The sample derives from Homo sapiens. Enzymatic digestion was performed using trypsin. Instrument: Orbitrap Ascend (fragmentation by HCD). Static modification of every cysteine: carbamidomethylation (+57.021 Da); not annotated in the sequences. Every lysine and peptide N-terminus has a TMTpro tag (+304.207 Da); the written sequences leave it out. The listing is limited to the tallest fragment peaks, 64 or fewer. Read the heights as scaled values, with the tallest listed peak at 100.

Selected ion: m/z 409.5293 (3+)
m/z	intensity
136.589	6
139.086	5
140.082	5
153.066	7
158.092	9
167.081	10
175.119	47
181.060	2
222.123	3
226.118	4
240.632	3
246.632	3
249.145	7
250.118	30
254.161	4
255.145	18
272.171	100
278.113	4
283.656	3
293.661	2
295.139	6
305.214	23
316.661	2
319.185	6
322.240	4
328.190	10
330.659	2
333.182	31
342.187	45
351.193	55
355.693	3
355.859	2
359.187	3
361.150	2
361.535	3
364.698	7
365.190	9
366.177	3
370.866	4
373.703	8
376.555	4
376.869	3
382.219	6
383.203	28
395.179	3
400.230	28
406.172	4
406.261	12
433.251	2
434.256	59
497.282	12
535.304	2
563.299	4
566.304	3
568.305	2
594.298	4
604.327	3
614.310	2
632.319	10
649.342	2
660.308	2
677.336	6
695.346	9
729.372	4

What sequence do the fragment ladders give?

For the precursor at m/z 409.5293 in charge state 3+, the neutral mass is 1225.566 Da.

y series, C-terminal residue first, counted from water plus a proton (19.018):
y1 175.119: +156.101 = R
y2 272.171: +97.052 = P
y3 400.230: +128.059 = Q
y4 497.282: +97.052 = P
From the end of the y ladder to the whole peptide (MH+): 729.29 = residues left unassigned

From the N-terminus, the b series, with one proton (1.007) as its origin:
b1 434.256: +433.249 = E with the terminal +304.21
b2 563.299: +129.043 = E

b 563.299 plus y 497.282 differs from the neutral mass plus two protons by 167.00 = S(+79.97)

Answer: the peptide is EES(ph)PQPR, with calculated mass 1225.566 Da.

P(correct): 99%
Ion assignments: y1 (175.12) | y2 (272.17) | y2(2+) (136.59) | y3 (400.23) | y4 (497.28) | y4(2+) (249.15) | b1 (434.26) | b2 (563.30) | y1-NH3 (158.09) | y2-H2O (254.16) | y2-NH3 (255.15) | y3-H2O (382.22) | y3-NH3 (383.20) | y4-NH3(2+) (240.63) | y5-H3PO4 (566.30) | y5-H3PO4(2+) (283.66) | y6-H3PO4 (695.35) | b3-H3PO4 (632.32) | b4-H3PO4 (729.37) | a1 (406.26) | a2 (535.30) | parent-H3PO4(3+) (376.87) | int PQ (226.12) | tag ion (305.21)